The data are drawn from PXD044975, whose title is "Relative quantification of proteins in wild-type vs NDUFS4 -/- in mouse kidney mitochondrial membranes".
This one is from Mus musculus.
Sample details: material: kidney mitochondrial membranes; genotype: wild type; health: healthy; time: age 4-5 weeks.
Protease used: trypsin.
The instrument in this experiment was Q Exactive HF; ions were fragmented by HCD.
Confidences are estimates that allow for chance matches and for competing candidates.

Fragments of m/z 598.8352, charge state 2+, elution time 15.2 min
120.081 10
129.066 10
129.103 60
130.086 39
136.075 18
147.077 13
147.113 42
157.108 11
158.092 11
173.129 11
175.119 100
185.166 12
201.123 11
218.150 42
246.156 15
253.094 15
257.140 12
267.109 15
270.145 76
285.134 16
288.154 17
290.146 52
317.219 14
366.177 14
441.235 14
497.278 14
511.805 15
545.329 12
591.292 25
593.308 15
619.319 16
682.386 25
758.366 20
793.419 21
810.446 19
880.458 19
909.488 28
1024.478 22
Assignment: SSLVQHEVVAK
P(correct): 0.99
Modifications: none | Formula: C52H89N15O17 | Explained intensity: 52% | Bonds covered: 8 of 10 | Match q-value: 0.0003 | Protein: N-fatty-acyl-amino acid synthase/hydrolase PM20D1 (Pm20d1, Q8C165) | Observed mass: 1195.656 Da
Peak labels: 147.113 -> y1 | 218.150 -> y2 | 317.219 -> y3 | 545.329 -> y5 | 682.386 -> y6 | 810.446 -> y7 | 511.805 -> y9^2 | 288.154 -> b3 | 880.458 -> b8 | 129.103 -> y1-H2O | 130.086 -> y1-NH3 | 201.123 -> y2-NH3 | 793.419 -> y7-NH3 | 270.145 -> b3-H2O | 497.278 -> b5-H2O | 147.077 -> a2 | 267.109 -> int HE | 366.177 -> int HEV